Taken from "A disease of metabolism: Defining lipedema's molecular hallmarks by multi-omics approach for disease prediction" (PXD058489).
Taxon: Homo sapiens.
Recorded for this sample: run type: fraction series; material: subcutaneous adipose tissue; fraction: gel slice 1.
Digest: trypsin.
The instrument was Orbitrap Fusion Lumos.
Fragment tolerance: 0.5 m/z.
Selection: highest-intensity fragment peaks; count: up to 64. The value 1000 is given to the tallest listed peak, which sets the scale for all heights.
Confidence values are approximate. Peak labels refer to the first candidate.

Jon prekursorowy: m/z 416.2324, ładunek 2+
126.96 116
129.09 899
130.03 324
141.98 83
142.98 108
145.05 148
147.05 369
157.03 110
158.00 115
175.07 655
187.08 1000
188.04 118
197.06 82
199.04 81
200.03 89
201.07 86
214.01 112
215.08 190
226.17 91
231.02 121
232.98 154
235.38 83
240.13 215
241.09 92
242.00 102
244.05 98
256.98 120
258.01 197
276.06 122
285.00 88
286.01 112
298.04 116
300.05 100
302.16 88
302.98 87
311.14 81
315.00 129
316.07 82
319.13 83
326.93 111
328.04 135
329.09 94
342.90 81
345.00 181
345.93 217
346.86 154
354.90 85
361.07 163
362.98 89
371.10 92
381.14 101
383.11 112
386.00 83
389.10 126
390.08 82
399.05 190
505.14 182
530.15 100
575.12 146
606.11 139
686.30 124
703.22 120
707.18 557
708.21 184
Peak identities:
y1 147.05
y2 276.06
y3 389.10
y5 575.12
y6 703.22
b2 256.98
b3 328.04
y1-H2O 129.09
y2-H2O 258.01
y3-H2O 371.10
b3-NH3 311.14
a3 300.05
ID: KQADLEK, probability 99%
Error: +0.6 ppm | Bonds covered: 6 of 6 | Observed mass: 830.450 Da